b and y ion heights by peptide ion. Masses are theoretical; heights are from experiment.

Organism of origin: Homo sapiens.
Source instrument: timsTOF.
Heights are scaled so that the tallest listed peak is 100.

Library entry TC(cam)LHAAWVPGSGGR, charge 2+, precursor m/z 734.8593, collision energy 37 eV
512.23, 36 b4;
530.27, 64 y6;
629.34, 100 y7;
886.45, 66 y9;
939.45, 53 b8;
957.49, 57 y10

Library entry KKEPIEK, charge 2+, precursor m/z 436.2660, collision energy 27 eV
276.16, 33 y2;
389.24, 71 y3;
486.29, 92 y4;
596.38, 100 b5;
615.33, 100 y5;
725.42, 79 b6;
743.43, 63 y6

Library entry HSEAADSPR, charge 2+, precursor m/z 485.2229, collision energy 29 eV
354.14, 42 b3;
359.20, 23 y3;
496.22, 27 b5;
545.27, 36 y5;
611.24, 34 b6;
616.30, 39 y6;
745.35, 100 y7;
832.38, 79 y8

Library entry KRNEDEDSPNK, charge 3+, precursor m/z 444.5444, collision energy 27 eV
322.16, 42 b5(2+);
358.21, 14 y3;
386.68, 47 b6(2+);
444.20, 43 b7(2+);
445.24, 18 y4;
528.29, 34 b4;
560.27, 43 y5;
593.26, 45 b10(2+);
643.32, 31 b5;
772.36, 36 b6;
887.39, 28 b7;
974.42, 100 b8

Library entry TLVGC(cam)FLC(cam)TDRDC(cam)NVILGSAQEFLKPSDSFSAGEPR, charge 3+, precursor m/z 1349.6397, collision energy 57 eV
314.21, 100 b3;
678.33, 53 b6;
850.41, 49 y8;
906.40, 99 b15(2+);
1005.48, 84 y19(2+);
1149.52, 30 y11;
1255.58, 84 b22(2+);
1305.14, 72 y24(2+);
1537.76, 43 y14

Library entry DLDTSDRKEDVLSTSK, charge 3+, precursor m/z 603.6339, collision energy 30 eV
344.15, 65 b3;
445.19, 36 b4;
530.75, 100 b9(2+);
535.31, 54 y5;
634.38, 35 y6;
682.85, 76 y12(2+);
733.38, 51 y13(2+);
790.89, 95 y14(2+);
831.89, 55 b15(2+);
878.45, 72 y8

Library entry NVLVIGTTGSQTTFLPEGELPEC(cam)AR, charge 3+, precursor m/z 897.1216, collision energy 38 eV
327.20, 76 b3;
426.27, 64 b4;
539.36, 85 b5;
579.27, 100 y10(2+);
632.28, 88 y5;
931.43, 9 y8;
1132.55, 50 y21(2+);
1157.53, 44 y10;
1270.61, 62 y11

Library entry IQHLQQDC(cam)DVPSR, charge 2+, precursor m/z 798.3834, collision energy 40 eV
242.15, 56 b2;
359.20, 29 y3;
379.21, 17 b3;
492.29, 37 b4;
620.35, 100 b5;
1138.49, 29 b9

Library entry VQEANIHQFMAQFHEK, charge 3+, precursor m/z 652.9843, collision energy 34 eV
276.16, 26 y2;
357.18, 63 b3;
380.19, 7 y6(2+);
413.21, 20 y3;
428.21, 87 b4;
560.28, 49 y4;
583.28, 6 y9(2+);
651.81, 35 y10(2+);
688.34, 55 y5;
759.38, 51 y6;
765.37, 29 y12(2+);
800.89, 55 y13(2+);
865.41, 100 y14(2+);
890.42, 63 y7;
929.44, 68 y15(2+);
1037.49, 36 y8;
1165.55, 61 y9;
1302.60, 15 y10

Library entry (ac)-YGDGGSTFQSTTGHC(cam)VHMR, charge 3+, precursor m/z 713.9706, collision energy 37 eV
306.16, 46 y2;
420.19, 56 y6(2+);
443.22, 83 y3;
448.70, 31 y7(2+);
499.23, 31 y8(2+);
542.29, 36 y4;
549.75, 27 y9(2+);
593.27, 31 y10(2+);
657.30, 26 y11(2+);
680.25, 20 b7;
702.32, 89 y5;
719.80, 19 b14(2+);
781.35, 23 y13(2+);
799.81, 11 b15(2+);
839.38, 100 y6;
849.35, 37 b16(2+);
853.38, 24 y15(2+);
881.89, 20 y16(2+);
896.40, 21 y7;
939.40, 35 y17(2+);
967.92, 25 y18(2+);
997.45, 23 y8;
1098.49, 48 y9;
1185.53, 13 y10;
1313.58, 19 y11